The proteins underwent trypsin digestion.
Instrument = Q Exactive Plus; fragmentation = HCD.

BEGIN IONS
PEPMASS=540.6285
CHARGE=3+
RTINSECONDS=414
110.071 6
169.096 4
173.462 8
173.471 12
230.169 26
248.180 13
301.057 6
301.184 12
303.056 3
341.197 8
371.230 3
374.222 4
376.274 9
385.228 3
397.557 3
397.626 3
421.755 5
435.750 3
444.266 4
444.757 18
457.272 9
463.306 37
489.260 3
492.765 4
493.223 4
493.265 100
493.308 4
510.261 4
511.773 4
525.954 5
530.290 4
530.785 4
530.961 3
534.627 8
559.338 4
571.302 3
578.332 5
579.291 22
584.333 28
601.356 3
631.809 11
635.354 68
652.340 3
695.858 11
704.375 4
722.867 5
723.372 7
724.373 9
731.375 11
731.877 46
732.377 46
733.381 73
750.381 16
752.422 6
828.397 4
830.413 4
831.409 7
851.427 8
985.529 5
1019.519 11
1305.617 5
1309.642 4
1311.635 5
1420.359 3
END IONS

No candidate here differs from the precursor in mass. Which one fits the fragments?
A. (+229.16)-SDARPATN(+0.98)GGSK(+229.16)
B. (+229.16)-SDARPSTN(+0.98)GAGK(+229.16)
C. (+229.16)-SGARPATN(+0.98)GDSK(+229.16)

(+229.16)-SGARPATN(+0.98)GDSK(+229.16) (C). Matched fragment ions of the b and y series: 4 for A, 2 for B and 17 for C.

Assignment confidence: very strong
Peak labels:
376.274  y1
463.306  y2
578.332  y3
635.354  y4
750.381  y5
851.427  y6
1019.519  y8
510.261  y8(2+)
652.340  y11(2+)
374.222  b2
601.356  b4
301.184  b4(2+)
385.228  b6(2+)
435.750  b7(2+)
985.529  b8
493.265  b8(2+)
579.291  b10(2+)
732.377  y5-H2O
584.333  b4-NH3
341.197  b5-NH3(2+)
752.422  b6-NH3
534.627  parent-H2O(3+)
169.096  PA internal
230.169  intact tag